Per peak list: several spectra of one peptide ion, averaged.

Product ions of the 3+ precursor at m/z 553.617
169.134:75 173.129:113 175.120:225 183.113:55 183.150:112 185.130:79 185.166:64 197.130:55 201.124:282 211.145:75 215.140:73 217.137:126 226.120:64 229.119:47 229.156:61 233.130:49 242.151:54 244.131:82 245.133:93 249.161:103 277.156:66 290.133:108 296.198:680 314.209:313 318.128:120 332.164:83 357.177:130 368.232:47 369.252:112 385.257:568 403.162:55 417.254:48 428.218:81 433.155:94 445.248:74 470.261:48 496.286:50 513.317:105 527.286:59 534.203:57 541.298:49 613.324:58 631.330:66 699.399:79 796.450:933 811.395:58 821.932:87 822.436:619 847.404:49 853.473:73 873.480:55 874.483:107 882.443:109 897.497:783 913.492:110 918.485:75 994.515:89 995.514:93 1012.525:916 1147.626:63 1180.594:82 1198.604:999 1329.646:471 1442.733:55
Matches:
1) LSIM(+15.99)WDTPWQPIR (70%)
2) LSIMW(+15.99)DTPWQPIR (25%)
Source protein: Protein YhjJ (yhjJ, P37648); Position in protein: 275-287; Taxon: Escherichia coli
Peak assignments, assuming the first: a2 (173.129), y1 (175.120), b2-H2O (183.113), int PI-CO (183.150), b2 (201.124), int PI (211.145), int QP (226.120), b3-H2O (296.198), b3 (314.209), y3-NH3 (368.232), y3 (385.257), int WDT (403.162), y4-NH3 (496.286), y4 (513.317), y5 (699.399), y6 (796.450), y7 (897.497), y8-H2O (994.515), y8-H2O M+1 (995.514), y8 (1012.525), y9-H2O (1180.594), y9 (1198.604)

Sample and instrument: The sample material stems from Escherichia coli. MS2 fragmentation method: HCD.